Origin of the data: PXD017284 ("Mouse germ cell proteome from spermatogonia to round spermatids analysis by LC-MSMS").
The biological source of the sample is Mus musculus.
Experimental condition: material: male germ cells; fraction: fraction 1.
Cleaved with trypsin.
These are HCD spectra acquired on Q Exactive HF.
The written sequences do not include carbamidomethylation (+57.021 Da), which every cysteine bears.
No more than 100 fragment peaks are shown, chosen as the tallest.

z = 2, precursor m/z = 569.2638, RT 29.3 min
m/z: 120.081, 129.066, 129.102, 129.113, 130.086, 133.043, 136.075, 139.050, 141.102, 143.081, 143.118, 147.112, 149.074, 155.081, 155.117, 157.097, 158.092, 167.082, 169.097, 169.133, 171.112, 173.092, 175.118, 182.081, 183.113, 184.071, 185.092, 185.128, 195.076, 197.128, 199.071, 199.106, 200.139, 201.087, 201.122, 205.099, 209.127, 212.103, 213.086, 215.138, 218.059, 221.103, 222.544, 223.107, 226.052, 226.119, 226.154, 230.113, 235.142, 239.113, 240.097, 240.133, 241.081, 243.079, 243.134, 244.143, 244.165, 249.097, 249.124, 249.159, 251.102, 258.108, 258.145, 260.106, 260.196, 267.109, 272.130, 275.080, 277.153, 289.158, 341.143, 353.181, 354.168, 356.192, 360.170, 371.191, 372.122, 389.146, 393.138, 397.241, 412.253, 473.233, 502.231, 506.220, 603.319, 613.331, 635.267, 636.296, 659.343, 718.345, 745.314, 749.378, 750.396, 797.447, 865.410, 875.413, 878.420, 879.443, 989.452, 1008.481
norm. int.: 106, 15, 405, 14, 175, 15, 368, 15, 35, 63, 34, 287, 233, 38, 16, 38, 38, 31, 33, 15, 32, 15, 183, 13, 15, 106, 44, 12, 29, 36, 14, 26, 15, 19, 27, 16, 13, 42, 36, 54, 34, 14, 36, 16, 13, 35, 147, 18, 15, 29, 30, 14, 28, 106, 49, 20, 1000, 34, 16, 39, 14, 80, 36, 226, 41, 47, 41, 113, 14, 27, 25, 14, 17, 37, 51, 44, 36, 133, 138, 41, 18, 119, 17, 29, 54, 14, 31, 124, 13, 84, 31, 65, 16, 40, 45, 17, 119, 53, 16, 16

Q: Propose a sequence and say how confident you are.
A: MQELYGGDPK
How sure: firm, 99%

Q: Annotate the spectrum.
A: 147.112 -> y1 | 244.165 -> y2 | 473.233 -> y5 | 636.296 -> y6 | 749.378 -> y7 | 878.420 -> y8 | 260.106 -> b2 | 389.146 -> b3 | 502.231 -> b4 | 129.102 -> y1-H2O | 130.086 -> y1-NH3 | 226.154 -> y2-H2O | 989.452 -> y9-NH3 | 243.079 -> b2-NH3 | 372.122 -> b3-NH3 | 185.092 -> int(DP-CO) | 213.086 -> int(DP) | 215.138 -> int(EL-CO) | 230.113 -> int(QE-CO) | 240.097 -> int(QE-H2O) | 243.134 -> int(EL) | 249.159 -> int(LY-CO) | 258.108 -> int(QE) | 277.153 -> int(LY) | 353.181 -> int(QEL-H2O) | 371.191 -> int(QEL) | 393.138 -> int(YGGD) | 136.075 -> immonium Y

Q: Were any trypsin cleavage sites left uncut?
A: No site was missed.

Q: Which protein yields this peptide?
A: 17S U2 SnRNP complex component HTATSF1 (Htatsf1, Q8BGC0), residues 18 to 27.

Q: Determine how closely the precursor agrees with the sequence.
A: We calculate m/z 569.2659, so the error is -3.7 ppm.

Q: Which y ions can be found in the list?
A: y1, y2, y5, y6, y7 and y8.